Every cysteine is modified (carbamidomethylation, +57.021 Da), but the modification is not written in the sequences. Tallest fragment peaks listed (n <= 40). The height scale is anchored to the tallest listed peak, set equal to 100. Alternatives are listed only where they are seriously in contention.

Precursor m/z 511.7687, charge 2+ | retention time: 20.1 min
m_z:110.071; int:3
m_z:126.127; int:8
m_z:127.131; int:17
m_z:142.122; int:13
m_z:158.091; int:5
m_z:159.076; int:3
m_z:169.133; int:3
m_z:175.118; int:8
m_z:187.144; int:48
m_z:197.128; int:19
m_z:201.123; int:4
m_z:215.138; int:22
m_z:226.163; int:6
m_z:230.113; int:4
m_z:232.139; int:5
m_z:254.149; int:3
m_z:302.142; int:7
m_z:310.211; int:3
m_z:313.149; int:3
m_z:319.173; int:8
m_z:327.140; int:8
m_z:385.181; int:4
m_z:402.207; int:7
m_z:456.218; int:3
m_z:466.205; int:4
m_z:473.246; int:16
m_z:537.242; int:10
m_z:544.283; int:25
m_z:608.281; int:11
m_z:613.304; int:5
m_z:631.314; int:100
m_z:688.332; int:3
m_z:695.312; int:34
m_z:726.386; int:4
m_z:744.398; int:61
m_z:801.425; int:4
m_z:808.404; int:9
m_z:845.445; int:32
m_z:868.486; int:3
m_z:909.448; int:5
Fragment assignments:
y7-CH4SO	631.314
y8-CH4SO	744.398
a2	187.144
y7	695.312
y9-CH4SO	845.445
y6-CH4SO	544.283
b2	215.138
b2-H2O	197.128
y5-CH4SO	473.246
y6	608.281
y5	537.242
y8	808.404
y1	175.118
y3	319.173
y3-NH3	302.142
y4-CH4SO	402.207
y2	232.139
y9	909.448
y1-NH3	158.091
y4	466.205
internal SAA	230.113
b3-H2O	310.211
Suggested sequence: ITISAAM(+15.99)SGR [near certain]
Mods: oxidation on M7
Chemical formula: C41H75N13O15S
Theoretical neutral mass: 1021.5226 Da
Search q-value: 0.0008
Protein: DEAD/DEAH box helicase family protein (KCV87_33865, A0AA45L6U4)
Location: 650-659
Protein's organism: Actinosynnema pretiosum
Neutral mass: 1021.523 Da
Order taken from the database: none

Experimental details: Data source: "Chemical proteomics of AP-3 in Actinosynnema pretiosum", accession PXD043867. The material is from Actinosynnema pretiosum. The study asks which proteins of the ansamitocin P-3 (AP-3) producer Actinosynnema pretiosum bind its own product. Cell lysates were photo-crosslinked with an AP-3-derived diazirine-alkyne probe (QG-YNE) or a control probe lacking AP-3 (dead-YNE), enriched on streptavidin, and compared by TMT 2-plex in three assays with different UV exposure times. Recorded for this sample: strain: ATCC 31280; material: mycelium cell lysate; genotype: wild type; extract: photoaffinity probe pull-down, streptavidin enrichment; tmt mix: dead-YNE control probe (126) and QG-YNE AP-3 probe (127). The enzyme used for digestion was trypsin. The fragmentation method was HCD, and the measurements were made on Orbitrap Fusion Lumos.